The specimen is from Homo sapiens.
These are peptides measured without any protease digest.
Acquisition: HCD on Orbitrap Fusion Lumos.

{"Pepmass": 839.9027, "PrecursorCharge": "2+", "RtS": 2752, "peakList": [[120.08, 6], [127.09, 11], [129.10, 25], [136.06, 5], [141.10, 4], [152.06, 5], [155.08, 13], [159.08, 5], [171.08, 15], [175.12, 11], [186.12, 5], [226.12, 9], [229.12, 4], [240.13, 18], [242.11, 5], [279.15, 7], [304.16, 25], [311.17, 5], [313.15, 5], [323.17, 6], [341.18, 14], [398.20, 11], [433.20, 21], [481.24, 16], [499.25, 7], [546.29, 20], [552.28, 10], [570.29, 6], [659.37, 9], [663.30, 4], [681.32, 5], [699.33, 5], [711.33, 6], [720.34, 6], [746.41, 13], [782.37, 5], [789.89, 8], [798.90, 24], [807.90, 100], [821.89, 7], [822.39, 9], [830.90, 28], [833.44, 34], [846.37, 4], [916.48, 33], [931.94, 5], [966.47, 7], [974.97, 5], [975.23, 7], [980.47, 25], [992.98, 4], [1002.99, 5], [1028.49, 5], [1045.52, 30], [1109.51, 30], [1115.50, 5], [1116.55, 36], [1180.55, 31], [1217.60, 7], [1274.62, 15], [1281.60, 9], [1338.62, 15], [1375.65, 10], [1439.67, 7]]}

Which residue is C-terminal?
Arginine, symbol R.

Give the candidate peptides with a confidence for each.
(pyro)-QKTGTAEM(ox)SSILEER, probability 99%

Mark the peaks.
mz,ion
175.12,y1
304.16,y2
433.20,y3
546.29,y4
659.37,y5
746.41,y6
833.44,y7
980.47,y8
1109.51,y9
1180.55,y10
1281.60,y11
1338.62,y12
1439.67,y13
720.34,y13++
240.13,b2
341.18,b3
398.20,b4
499.25,b5
570.29,b6
699.33,b7
846.37,b8
916.48,y8-CH4SO
1045.52,y9-CH4SO
1116.55,y10-CH4SO
1217.60,y11-CH4SO
1274.62,y12-CH4SO
711.33,y13-H2O++
323.17,b3-H2O
481.24,b5-H2O
552.28,b6-H2O
681.32,b7-H2O
782.37,b8-CH4SO
1115.50,b11-H2O
807.90,precursor-CH4SO++
830.90,precursor-H2O++
159.08,int. TG